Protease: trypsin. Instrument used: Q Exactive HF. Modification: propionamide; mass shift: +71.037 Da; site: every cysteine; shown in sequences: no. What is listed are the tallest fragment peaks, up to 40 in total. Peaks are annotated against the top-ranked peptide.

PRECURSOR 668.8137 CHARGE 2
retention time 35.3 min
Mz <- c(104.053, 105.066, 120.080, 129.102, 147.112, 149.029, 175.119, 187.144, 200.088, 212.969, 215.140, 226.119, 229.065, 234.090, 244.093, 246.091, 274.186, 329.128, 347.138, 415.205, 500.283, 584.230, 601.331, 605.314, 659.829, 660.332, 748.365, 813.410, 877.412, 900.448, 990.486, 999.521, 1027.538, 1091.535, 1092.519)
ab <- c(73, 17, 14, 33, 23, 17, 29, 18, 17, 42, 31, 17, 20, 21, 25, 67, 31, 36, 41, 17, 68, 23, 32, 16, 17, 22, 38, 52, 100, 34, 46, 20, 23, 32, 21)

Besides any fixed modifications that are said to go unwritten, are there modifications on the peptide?
Yes, namely oxidation on M6.

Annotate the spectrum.
M immonium 104.053, y1+ 175.119, internal-TL-CO 187.144, internal-TL 215.140, b2-NH3+ 229.065, b2+ 246.091, y2+ 274.186, b3-H2O+ 329.128, b3+ 347.138, y4+ 500.283, y5+ 601.331, y6+ 748.365, y7-CH4SO+ 813.410, y7+ 877.412, y8+ 990.486, y9-CH4SO+ 1027.538, y9+ 1091.535

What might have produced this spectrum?
  MNTLEM(+15.99)TPEVR: confident, 99%

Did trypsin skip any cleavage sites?
Missed sites: 0.